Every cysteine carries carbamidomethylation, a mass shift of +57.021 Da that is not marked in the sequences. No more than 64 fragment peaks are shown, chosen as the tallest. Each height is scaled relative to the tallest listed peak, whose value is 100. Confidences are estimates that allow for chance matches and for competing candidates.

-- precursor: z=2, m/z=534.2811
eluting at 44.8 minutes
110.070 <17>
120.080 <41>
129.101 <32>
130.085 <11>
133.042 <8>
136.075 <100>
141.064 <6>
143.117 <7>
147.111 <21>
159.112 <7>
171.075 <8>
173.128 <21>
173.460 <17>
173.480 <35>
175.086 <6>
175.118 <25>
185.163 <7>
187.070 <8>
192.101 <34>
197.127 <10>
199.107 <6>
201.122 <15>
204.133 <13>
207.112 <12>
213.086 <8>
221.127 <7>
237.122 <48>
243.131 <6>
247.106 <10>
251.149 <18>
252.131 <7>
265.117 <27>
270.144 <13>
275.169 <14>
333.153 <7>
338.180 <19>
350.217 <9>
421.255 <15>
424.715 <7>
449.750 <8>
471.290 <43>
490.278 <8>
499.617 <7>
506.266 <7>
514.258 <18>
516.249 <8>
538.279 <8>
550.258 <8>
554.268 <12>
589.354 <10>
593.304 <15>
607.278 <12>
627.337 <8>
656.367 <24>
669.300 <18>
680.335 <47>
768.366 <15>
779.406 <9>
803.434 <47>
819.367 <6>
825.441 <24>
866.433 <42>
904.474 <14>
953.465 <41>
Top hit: YTFGQPVAGK
Reliability: very high
PTMs: none; Chemical formula: C50H74N12O14; Calculated monoisotopic mass: 1066.5447 Da; Intensity explained: 39%; Bond coverage: 7 of 9; Source protein: Alpha-2-macroglobulin (H4Q32_013074, A0ABQ8M032); Species: Labeo rohita; Neutral mass: 1066.548 Da; Order not fixed by the main ion series: G4-Q5, P6-V7
Fragment ions: imm. F 120.080; y1-H2O+ 129.101; y1-NH3+ 130.085; imm. Y 136.075; y1+ 147.111; y2+ 204.133; a2+ 237.122; b2-H2O+ 247.106; b2+ 265.117; y3+ 275.169; int. FGQ 333.153; y5+ 471.290; y7+ 656.367; y8+ 803.434; y9+ 904.474
Likely interfering peptide: ISSVSSMSLR, 2+, precursor 533.78. Ions: y1+ 175.118; b2+ 201.122; y5+ 593.304; y6+ 680.335; y7+ 779.406; y8+ 866.433; y9+ 953.465

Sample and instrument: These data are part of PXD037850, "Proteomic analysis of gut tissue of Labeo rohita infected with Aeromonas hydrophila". The specimen is from Labeo rohita. Sample conditions: material: intestine tissue; treatment: vehicle (PBS injection); time: 48 hours post infection. The peptides result from digestion with trypsin. Instrument: Orbitrap Fusion; fragmentation: HCD.